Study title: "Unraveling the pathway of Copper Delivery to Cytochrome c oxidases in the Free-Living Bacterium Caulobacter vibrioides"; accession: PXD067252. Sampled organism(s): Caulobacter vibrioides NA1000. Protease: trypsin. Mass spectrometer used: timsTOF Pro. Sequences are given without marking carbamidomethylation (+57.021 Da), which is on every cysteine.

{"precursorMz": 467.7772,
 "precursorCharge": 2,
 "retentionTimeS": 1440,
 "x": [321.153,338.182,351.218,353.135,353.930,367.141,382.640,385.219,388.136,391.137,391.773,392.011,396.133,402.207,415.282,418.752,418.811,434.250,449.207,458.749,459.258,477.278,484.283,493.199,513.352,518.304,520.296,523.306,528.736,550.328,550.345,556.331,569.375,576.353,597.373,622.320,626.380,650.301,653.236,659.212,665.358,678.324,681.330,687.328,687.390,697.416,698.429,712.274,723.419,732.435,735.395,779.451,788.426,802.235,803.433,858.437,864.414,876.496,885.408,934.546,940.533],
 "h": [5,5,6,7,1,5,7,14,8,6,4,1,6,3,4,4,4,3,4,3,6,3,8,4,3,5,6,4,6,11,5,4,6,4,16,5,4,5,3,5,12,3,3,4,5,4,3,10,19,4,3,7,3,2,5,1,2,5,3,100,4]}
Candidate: RIDVIYR
Confidence: 95%
Alternative assignments: nothing close
Modifications: none
Chemical formula: C42H71N13O11
Calculated monoisotopic mass: 933.5396 Da
Mass error: +0.3 ppm
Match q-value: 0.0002
Source protein: Circularly permuted ATP-grasp type 2 protein (CCNA_01674, A0A0H3C758)
Protein positions: 287-293
Organism: Caulobacter vibrioides
Order taken from the database: R1-I2, Y6-R7
What each peak is: 321.153 = y(2)-NH3, 338.182 = y(2), 385.219 = b(3), 459.258 = precursor-NH3 2+, 484.283 = b(4), 550.328 = y(4), 569.375 = a(5), 597.373 = b(5), 665.358 = y(5), 934.546 = precursor